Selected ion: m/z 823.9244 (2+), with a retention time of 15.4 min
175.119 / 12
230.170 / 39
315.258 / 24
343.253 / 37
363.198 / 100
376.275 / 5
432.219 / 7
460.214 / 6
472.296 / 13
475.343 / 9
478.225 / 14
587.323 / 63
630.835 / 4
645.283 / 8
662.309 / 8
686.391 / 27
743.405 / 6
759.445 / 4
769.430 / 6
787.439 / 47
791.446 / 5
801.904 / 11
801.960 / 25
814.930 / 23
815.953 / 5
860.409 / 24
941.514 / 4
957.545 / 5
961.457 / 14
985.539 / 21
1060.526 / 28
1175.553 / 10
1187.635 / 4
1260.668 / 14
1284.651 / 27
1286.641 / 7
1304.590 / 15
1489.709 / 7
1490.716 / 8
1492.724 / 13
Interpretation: (+229.16)-IEDVTPTPSDSTR
Assignment confidence: very high, 99%
Mods: a TMT 6/10/11-plex tag on the N-terminus
Chemical formula: C66[13C]4H116N17[15N]O27
Calculated monoisotopic mass: 1645.8362 Da
Share of listed intensity explained: 78%
Backbone bonds with an ion: 9 of 12
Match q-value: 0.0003
Protein match: 40S ribosomal protein S14-like protein (CTHT_0071230, G0SFL1)
Location: 128-140
Protein's organism: Chaetomium thermophilum
Precursor neutral mass: 1645.834 Da
Peak assignments: {"175.119": "y1", "363.198": "y3", "478.225": "y4", "662.309": "y6", "860.409": "y8", "961.457": "y9", "1060.526": "y10", "1175.553": "y11", "1304.590": "y12", "343.253": "b1", "472.296": "b2", "587.323": "b3", "686.391": "b4", "787.439": "b5", "985.539": "b7", "1284.651": "b10", "460.214": "y4-H2O", "645.283": "y6-NH3", "769.430": "b5-H2O", "315.258": "a1", "759.445": "a5", "957.545": "a7", "230.170": "cleaved tag"}

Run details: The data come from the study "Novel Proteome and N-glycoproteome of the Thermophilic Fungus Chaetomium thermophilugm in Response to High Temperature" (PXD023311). The origin of the sample is Thermochaetoides thermophila. Recorded for this sample: strain: CGMCC 3.17990; material: mycelium; medium: CCM medium; time: 3 days growth; temperature: 30, 50 and 55 °C mixed in one TMT set; fraction: 4. The protein sample was treated with trypsin for digestion. These are HCD spectra acquired on Q Exactive Plus.